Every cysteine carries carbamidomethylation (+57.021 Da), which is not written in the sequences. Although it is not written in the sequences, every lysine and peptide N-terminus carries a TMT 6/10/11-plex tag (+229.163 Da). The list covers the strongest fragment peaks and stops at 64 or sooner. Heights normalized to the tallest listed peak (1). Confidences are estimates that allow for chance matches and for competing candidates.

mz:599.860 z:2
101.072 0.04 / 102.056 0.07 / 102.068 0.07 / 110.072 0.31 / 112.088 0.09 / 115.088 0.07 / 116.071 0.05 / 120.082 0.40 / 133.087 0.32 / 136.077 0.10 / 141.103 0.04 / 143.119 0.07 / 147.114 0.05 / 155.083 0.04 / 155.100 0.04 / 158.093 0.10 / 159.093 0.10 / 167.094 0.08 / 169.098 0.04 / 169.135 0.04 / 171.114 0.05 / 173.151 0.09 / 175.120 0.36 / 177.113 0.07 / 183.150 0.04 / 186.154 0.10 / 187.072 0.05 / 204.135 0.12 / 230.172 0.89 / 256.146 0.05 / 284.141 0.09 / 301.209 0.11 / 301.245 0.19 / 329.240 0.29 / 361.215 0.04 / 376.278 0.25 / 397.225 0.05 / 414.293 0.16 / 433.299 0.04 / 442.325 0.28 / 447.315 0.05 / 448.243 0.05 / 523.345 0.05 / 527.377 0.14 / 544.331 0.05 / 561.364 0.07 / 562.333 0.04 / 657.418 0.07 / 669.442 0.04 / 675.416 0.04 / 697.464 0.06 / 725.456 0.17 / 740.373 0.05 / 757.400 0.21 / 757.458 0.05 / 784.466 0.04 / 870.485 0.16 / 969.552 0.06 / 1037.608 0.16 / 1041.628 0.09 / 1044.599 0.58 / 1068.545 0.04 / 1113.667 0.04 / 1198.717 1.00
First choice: VLPWLGER [98%]
PTMs: only the fixed ones | Molecular formula: C54[13C]4H92N13[15N]O13 | Backbone bonds with an ion: 4 of 7 | Protein: Ubiquinone/menaquinone biosynthesis C-methyltransferase UbiE (ubiE, Q0KEH6) | Organism: Cupriavidus necator | Residues the ladder does not order: P3-W4, L5-E7
Peak assignments: y1 = 175.120 | y6 = 757.400 | y7 = 870.485 | b1 = 329.240 | b2 = 442.325 | b4 = 725.456 | y1-17 = 158.093 | y6-17 = 740.373 | a1 = 301.245 | a4 = 697.464 | precursor = 1198.717 | int. LPW = 397.225 | Imm-E = 102.056 | Imm-R-17 = 112.088 | Imm-W = 159.093 | intact tag = 230.172

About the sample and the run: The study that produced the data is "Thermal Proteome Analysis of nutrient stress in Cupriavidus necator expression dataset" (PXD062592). The sample is from Cupriavidus necator H16. Recorded for this sample: strain: H16; material: cells. Protease: trypsin. The mass spectrometer was Q Exactive. Fragments with a clear isotope pattern were recalculated as singly charged ions.